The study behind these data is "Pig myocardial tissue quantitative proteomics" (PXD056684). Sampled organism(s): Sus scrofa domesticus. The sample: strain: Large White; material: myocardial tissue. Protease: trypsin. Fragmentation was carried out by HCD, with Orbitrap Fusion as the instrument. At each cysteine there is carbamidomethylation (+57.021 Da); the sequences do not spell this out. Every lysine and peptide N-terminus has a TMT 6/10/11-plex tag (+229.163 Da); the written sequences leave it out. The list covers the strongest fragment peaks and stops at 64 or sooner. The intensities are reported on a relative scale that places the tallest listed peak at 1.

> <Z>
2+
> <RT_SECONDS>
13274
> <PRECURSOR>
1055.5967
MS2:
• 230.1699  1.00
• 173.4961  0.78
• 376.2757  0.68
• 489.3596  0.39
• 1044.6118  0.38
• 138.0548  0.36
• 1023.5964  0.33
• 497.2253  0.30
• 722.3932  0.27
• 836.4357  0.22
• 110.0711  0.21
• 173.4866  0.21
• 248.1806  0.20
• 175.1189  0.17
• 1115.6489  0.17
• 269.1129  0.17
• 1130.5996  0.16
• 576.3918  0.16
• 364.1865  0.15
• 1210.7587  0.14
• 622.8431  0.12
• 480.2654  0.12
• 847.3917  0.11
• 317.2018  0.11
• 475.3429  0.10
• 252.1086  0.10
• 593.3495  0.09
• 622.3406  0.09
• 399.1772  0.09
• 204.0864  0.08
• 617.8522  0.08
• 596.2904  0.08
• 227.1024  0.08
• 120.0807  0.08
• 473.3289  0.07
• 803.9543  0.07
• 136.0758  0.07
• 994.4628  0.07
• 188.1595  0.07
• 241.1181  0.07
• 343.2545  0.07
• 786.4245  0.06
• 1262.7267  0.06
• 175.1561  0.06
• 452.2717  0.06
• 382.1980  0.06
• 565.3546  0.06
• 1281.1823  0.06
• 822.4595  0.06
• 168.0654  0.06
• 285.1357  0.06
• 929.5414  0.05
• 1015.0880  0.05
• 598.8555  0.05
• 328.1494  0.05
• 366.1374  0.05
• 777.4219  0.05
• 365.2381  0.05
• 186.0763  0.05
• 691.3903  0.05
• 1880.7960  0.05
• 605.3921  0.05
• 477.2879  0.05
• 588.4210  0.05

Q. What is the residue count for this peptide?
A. The peptide is 14 residues long.

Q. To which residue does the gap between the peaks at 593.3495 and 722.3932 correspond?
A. The match is glutamate (E): gap 129.0437, residue mass 129.0426.

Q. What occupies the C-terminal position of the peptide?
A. Lysine, K.

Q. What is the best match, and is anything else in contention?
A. SYLENPSLM(ox)LLDLK (very strong)

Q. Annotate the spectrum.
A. 136.08 (Imm-Y), 230.17 (cleaved tag), 317.20 (b1), 376.28 (y1), 452.27 (a2), 480.27 (b2), 489.36 (y2), 565.35 (a3), 593.35 (b3), 722.39 (b4), 836.44 (b5), 1023.60 (p-64^2+), 1210.76 (y9-64)

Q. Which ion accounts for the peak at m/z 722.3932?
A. m/z 722.3932 is identified as b4, representing the first 4 residues (SYLE), charge 1+.

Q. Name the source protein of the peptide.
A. Dihydrolipoamide acetyltransferase component of pyruvate dehydrogenase complex (DBT, A0A5G2QFH7), residues 716 to 729 (shared; other genes: 7).